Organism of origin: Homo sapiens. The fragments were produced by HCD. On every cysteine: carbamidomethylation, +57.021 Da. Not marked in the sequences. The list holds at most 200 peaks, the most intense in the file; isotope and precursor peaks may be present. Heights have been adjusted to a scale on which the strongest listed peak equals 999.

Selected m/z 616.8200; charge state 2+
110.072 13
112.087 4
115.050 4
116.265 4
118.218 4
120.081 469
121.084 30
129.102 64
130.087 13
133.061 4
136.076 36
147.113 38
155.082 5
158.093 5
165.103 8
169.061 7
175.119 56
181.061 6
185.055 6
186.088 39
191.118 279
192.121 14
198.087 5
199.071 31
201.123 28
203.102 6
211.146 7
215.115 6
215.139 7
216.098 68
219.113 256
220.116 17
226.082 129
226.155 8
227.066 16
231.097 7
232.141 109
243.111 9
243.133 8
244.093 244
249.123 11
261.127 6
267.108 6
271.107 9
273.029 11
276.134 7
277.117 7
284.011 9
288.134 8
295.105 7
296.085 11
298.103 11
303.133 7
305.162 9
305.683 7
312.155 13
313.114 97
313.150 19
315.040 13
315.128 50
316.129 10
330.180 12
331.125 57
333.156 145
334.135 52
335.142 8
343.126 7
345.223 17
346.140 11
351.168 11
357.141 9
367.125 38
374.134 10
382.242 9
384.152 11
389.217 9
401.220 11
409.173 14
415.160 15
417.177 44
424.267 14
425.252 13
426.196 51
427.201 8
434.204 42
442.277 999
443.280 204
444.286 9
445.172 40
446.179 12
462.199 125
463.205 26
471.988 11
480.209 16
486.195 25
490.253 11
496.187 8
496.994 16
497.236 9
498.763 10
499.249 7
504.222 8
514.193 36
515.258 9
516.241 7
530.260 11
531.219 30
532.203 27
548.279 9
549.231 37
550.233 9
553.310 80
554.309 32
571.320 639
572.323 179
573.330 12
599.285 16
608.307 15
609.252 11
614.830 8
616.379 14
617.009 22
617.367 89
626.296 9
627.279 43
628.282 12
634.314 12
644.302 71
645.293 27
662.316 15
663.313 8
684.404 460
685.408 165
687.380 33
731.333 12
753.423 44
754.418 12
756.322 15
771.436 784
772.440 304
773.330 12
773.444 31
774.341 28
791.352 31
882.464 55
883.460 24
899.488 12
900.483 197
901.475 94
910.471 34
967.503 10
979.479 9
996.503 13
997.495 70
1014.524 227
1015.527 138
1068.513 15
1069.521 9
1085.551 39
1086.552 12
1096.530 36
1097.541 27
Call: FANQ[+0.9840]SIEPLGR
Conf.: high
Modified residues: deamidation on Q4
Monoisotopic mass: 1231.6197 Da
Error: +4.7 ppm
Matched intensity: 81%
From protein: Cilia- and flagella-associated protein 36 (CFAP36, Q96G28)
Position in protein: 219-229
Fragment ions:
| m/z | ion |
|---|---|
| 112.087 | imm. R-NH3 |
| 120.081 | imm. F |
| 121.084 | imm. F 13C |
| 158.093 | y1-NH3 |
| 175.119 | y1 |
| 186.088 | int AN |
| 191.118 | a2 |
| 192.121 | a2 13C |
| 201.123 | int SI |
| 211.146 | int PL |
| 215.115 | y2-NH3 |
| 215.139 | int IE-CO |
| 216.098 | int NQ[+0.9840]-CO |
| 219.113 | b2 |
| 220.116 | b2 13C |
| 232.141 | y2 |
| 243.133 | int IE |
| 244.093 | int NQ[+0.9840] |
| 305.162 | a3 |
| 313.114 | int NQ[+0.9840]S-H2O |
| 315.128 | int ANQ[+0.9840] |
| 316.129 | int ANQ[+0.9840] 13C |
| 331.125 | int NQ[+0.9840]S |
| 333.156 | b3 |
| 345.223 | y3 |
| 424.267 | y4-H2O |
| 425.252 | y4-NH3 |
| 434.204 | a4 |
| 442.277 | y4 |
| 443.280 | y4 13C |
| 444.286 | y4 13C2 |
| 445.172 | b4-NH3 |
| 446.179 | b4-NH3 13C |
| 462.199 | b4 |
| 463.205 | b4 13C |
| 498.763 | y9-H2O++ |
| 499.249 | y9-NH3++ |
| 531.219 | b5-H2O |
| 532.203 | b5-NH3 |
| 549.231 | b5 |
| 550.233 | b5 13C |
| 553.310 | y5-H2O |
| 554.309 | y5-H2O 13C |
| 571.320 | y5 |
| 572.323 | y5 13C |
| 573.330 | y5 13C2 |
| 608.307 | parent-NH3++ |
| 644.302 | b6-H2O |
| 645.293 | b6-NH3 |
| 662.316 | b6 |
| 663.313 | b6 13C |
| 684.404 | y6 |
| 685.408 | y6 13C |
| 753.423 | y7-H2O |
| 771.436 | y7 |
| 772.440 | y7 13C |
| 773.444 | y7 13C2 |
| 791.352 | b7 |
| 882.464 | y8-H2O |
| 883.460 | y8-H2O 13C |
| 900.483 | y8 |
| 996.503 | y9-H2O |
| 997.495 | y9-NH3 |
| 1014.524 | y9 |
| 1015.527 | y9 13C |
| 1085.551 | y10 |
| 1086.552 | y10 13C |